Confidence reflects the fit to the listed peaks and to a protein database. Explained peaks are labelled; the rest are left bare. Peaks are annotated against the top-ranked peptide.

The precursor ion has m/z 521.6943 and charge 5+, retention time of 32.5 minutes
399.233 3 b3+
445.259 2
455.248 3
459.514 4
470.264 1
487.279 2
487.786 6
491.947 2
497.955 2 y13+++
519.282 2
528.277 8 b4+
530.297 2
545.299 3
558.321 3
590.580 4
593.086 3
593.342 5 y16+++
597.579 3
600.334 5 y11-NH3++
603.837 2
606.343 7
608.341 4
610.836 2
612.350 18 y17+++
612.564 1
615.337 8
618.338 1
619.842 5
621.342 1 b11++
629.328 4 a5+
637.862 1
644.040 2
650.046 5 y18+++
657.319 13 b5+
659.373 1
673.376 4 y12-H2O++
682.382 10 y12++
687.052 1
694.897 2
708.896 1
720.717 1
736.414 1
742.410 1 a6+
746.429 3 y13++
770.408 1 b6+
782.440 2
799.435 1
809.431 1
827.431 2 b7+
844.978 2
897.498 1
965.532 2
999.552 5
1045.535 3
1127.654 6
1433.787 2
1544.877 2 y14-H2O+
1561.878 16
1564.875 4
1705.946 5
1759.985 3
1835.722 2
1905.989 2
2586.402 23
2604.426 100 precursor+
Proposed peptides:
#1 RIEEELGSKAKFAGRSFRNPLAK (fairly confident, 90%)
Chemical formula: C115H190N36O33
Theoretical neutral mass: 2603.4296 Da
Precursor error: +2.1 ppm
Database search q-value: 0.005
From protein: Enolase (Cadr_000013178, A0A5N4DC45)
Species: Camelus dromedarius
Residues the ladder does not order: R1-E3, S8-A10, F12-K23

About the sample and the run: Biological source: Camelus dromedarius. No digest: the peptides were measured without adding a protease. Instrument of acquisition: impact HD.